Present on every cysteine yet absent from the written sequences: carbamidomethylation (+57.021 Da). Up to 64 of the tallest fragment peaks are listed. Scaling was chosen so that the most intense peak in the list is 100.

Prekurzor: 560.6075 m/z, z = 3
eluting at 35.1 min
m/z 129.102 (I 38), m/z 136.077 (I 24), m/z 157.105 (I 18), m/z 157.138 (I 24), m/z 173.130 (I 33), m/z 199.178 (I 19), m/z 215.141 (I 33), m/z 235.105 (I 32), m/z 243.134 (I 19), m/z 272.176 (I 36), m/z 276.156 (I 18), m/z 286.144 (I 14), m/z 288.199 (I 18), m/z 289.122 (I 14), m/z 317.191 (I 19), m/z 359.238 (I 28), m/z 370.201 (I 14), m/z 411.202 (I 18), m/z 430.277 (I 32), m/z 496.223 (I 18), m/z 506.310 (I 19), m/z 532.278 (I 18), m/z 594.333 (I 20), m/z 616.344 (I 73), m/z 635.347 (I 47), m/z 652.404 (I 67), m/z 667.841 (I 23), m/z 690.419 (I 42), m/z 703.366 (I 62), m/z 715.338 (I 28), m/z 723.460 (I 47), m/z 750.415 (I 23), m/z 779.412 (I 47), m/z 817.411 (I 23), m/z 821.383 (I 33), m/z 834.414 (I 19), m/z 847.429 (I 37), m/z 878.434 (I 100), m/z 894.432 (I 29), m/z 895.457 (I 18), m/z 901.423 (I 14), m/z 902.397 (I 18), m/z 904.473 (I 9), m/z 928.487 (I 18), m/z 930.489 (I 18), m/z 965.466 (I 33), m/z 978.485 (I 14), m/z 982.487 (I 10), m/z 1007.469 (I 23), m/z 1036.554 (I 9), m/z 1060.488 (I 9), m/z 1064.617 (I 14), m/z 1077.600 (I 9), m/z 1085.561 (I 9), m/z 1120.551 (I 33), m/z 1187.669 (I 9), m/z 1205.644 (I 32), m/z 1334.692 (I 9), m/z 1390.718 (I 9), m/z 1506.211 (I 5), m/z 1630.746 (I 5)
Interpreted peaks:
* 136.08 = Y immonium
* 173.13 = a2
* 317.19 = y3
* 430.28 = y4
* 616.34 = y6
* 715.34 = b10
* 779.41 = y7
* 894.43 = y8
* 965.47 = y9
Best candidate: SLAGSGGGGAADYGELAAR [probable]
Modified residues: none; Precursor error: +5.7 ppm; Matched intensity: 20%; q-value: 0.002; Source protein: Eukaryotic translation elongation factor 1 delta b (guanine nucleotide exchange protein) (A0A8C1YI34); Residues: 337-355; Organism: Cyprinus carpio; Measured neutral mass: 1678.801 Da; Residues whose order the peaks leave open: S1-A10, G14-E15, A17-R19

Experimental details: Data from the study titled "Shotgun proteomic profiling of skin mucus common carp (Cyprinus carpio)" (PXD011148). The biological source of the sample is Cyprinus carpio. Recorded for this sample: material: skin mucus; treatment: Ichthyophthirius multifiliis exposure by cohabitation; time: 9 days post-exposure; group: exposed 9 days. The peptides come from proteins digested with trypsin. Spectrometer: TripleTOF 5600.